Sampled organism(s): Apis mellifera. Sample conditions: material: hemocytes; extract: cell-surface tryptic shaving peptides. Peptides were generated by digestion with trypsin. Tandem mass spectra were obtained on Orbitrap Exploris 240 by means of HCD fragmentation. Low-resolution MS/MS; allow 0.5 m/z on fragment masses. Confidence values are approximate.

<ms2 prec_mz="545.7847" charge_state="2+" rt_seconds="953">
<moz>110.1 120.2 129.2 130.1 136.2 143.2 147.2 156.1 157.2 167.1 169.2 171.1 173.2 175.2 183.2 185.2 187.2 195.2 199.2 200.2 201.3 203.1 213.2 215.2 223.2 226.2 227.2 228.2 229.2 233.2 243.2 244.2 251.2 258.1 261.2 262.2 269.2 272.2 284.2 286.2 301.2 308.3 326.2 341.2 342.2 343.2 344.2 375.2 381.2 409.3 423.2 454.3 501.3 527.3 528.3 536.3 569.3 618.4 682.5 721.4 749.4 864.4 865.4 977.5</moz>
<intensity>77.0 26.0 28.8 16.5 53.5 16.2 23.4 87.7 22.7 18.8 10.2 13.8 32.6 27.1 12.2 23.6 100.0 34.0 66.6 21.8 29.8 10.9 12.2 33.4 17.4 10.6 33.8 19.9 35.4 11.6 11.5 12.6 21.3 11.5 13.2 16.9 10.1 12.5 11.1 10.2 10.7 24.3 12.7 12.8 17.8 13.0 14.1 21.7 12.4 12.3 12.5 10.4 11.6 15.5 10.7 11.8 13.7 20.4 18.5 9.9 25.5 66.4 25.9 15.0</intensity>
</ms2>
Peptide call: TIGHLDINAH - 99%
Modified residues: none
Calculated monoisotopic mass: 1089.5567 Da
Error: -1.7 ppm
Bond coverage: 8 of 9
Source protein: glutamate dehydrogenase [NAD(P)(+)] (409253, A0A7M7ILW7)
Position in protein: 238-247
Taxon: Apis mellifera
Observed mass: 1089.555 Da
Order not fixed by the main ion series: T1-I2
Marked peaks:
* 110.1 = immonium H
* 156.1 = y1+
* 187.2 = a2+
* 215.2 = b2+
* 227.2 = y2+
* 244.2 = a3+
* 272.2 = b3+
* 341.2 = y3+
* 381.2 = a4+
* 409.3 = b4+
* 454.3 = y4+
* 569.3 = y5+
* 682.5 = y6+
* 864.4 = b8+
* 865.4 = b8+ isotope